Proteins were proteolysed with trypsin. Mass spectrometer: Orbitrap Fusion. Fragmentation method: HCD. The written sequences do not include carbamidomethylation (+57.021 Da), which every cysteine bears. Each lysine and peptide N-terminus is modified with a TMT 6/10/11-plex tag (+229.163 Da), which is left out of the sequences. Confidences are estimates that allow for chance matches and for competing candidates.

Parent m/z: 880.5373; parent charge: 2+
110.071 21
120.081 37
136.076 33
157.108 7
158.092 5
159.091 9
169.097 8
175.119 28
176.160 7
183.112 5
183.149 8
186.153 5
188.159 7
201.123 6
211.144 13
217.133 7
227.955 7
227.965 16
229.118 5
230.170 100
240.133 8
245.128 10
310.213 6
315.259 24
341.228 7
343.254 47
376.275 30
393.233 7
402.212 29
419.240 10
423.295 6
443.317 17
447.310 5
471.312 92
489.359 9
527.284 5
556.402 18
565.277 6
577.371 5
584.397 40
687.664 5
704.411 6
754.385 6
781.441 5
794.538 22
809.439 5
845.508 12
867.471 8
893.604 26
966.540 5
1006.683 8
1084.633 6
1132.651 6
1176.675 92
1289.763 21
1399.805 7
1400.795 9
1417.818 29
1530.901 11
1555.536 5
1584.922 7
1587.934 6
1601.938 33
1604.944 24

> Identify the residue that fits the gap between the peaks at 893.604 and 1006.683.
Spacing 113.079 -> leucine or isoleucine (L/I), residue mass 113.084.

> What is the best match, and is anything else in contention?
{"LQLPIVLATYPFR": "99%"}

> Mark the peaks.
Imm-F	120.08
Imm-Y	136.08
y1-H2O	157.11
y1-NH3	158.09
y1	175.12
int(LP-CO)	183.15
int(LP)	211.14
int(PF-CO)	217.13
intact tag	230.17
int(PF)	245.13
int(PIV)	310.21
a1	315.26
b1	343.25
y3-NH3	402.21
y3	419.24
int(LPIV)	423.30
a2	443.32
b2	471.31
a3	556.40
y4-NH3	565.28
b3	584.40
y6	754.39
b5	794.54
y7	867.47
b6	893.60
y8	966.54
b7	1006.68
y10	1176.68
y11	1289.76
y12-H2O	1399.81
y12-NH3	1400.80
y12	1417.82

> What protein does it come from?
RE65532p (Vdup1, Q8SYE1), residues 288 to 300.

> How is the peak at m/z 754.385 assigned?
mz=754.385; ion=y6; description=the last 6 residues (ATYPFR), charge 1+

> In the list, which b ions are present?
b1, b2, b3, b5, b6 and b7.